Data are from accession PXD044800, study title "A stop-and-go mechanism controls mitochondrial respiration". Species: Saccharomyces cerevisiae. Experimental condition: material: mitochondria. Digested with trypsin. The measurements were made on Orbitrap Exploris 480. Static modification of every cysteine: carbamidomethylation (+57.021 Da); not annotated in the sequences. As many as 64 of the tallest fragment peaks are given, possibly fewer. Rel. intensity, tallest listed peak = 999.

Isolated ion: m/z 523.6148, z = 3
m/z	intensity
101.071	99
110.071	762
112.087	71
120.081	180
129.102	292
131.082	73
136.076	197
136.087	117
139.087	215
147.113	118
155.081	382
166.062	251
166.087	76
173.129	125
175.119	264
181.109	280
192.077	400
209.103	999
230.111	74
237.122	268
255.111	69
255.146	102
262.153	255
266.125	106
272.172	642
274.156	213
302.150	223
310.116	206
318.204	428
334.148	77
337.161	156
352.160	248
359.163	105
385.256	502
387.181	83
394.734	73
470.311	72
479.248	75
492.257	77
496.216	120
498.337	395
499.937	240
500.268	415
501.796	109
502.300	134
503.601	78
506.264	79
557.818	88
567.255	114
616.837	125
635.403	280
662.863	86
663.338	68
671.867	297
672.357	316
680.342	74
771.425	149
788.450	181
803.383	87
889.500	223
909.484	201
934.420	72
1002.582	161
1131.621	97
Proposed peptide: AHQTELTH(ox)HLLPR (high, 90%)
Formula: C68H109N23O20
Theoretical neutral mass: 1567.8219 Da
Error: +0.4 ppm
Backbone bonds with an ion: 12 of 12
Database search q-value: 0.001
Source protein: Cytochrome b-c1 complex subunit 7, mitochondrial (QCR7, P00128)
Location: 78-90
Neutral mass: 1567.823 Da
Assigned peaks:
101.071 Q immonium
110.071 H immonium
112.087 R-NH3 immonium
175.119 y1
181.109 a2
209.103 b2
255.111 TH(ox) internal
255.146 y2-NH3
266.125 HQ internal
272.172 y2
318.204 y5^2
337.161 b3
385.256 y3
394.734 y6^2
496.216 HQTE internal
498.337 y4
499.937 y12^3
500.268 y12^3+i
501.796 y8^2
502.300 y8^2+i
567.255 b5
616.837 y10^2
635.403 y5
671.867 y11-H2O^2
672.357 y11-NH3^2
680.342 b6
771.425 y6-NH3
788.450 y6
889.500 y7
934.420 b8
1002.582 y8
1131.621 y9